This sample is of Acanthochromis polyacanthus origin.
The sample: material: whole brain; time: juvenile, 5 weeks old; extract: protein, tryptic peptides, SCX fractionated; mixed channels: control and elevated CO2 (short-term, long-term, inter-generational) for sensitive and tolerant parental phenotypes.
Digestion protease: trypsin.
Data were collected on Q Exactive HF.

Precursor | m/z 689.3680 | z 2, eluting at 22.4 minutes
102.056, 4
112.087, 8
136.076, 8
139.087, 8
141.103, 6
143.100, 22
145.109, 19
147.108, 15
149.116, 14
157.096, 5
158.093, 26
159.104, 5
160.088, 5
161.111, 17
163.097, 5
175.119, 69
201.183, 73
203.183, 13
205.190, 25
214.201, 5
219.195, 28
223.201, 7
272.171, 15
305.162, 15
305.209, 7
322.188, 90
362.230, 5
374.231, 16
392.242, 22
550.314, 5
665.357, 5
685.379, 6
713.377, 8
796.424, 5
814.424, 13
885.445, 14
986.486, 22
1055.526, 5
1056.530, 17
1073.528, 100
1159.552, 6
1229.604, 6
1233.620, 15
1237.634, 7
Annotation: 102.056 = imm E, 112.087 = imm R-17, 136.076 = imm Y, 158.093 = y1-17, 175.119 = y1, 305.162 = y2-17, 322.188 = y2, 392.242 = b1, 550.314 = b3, 665.357 = y5, 685.379 = a4, 713.377 = b4, 814.424 = b5, 885.445 = y7, 986.486 = y8
Assignment: [+304.2054]-STGYTLEFR (confidence 0.99)
Mods: an iTRAQ 8-plex tag on the N-terminus; Formula: C55[13C]7H96N15[15N]O19; Theoretical neutral mass: 1376.7243 Da; Precursor mass error: -2.1 ppm; Matched intensity: 40%; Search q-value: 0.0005; Protein: Fascin (A0A3Q1G616); Position in protein: 212-220; Species: Acanthochromis polyacanthus